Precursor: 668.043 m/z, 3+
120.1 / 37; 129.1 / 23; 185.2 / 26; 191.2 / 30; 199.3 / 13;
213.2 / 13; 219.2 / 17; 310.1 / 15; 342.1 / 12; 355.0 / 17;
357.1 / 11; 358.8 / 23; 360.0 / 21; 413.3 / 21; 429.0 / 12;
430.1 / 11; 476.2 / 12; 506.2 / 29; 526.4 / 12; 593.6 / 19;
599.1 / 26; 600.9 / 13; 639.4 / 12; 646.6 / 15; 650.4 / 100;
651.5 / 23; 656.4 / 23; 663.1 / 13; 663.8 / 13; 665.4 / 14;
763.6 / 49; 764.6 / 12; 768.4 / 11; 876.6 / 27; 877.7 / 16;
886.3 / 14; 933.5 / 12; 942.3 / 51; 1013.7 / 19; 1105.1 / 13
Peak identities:
- 310.1: y2 +YK
- 506.2: y4 +PV
- 650.4: y6 +GS
- 763.6: y7 +I
- 876.6: y8 +I
- 213.2: b2 +IV
- 342.1: b3 +E
- 413.3: b4 +A
- 526.4: b5 +I
- 942.3: b9
- 1013.7: b10 +A
- 129.1: y1-H2O
- 185.2: a2
- 651.5: y6 13C
- 764.6: y7 13C
- 877.7: y8 13C
Ranking:
* IVEAIETADALIIGSPVYK - confident
Modifications: none
Elemental formula: C92H152N20O29
Calculated mass: 2001.1034 Da
Explained intensity: 53%
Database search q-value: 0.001
Neutral mass: 2001.107 Da
Residues the ladder does not order: I1-V2, E6-D9, G14-S15, P16-V17, Y18-K19

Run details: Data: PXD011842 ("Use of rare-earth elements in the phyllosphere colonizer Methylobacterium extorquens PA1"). The sample is from Methylorubrum extorquens PA1. Recorded for this sample: strain: PA1; material: bacterial cells; setting: in planta (Arabidopsis thaliana phyllosphere). The peptides come from proteins digested with trypsin. Acquisition: HCD on Orbitrap Fusion. The fragment scans are low resolution (about ±0.5 m/z).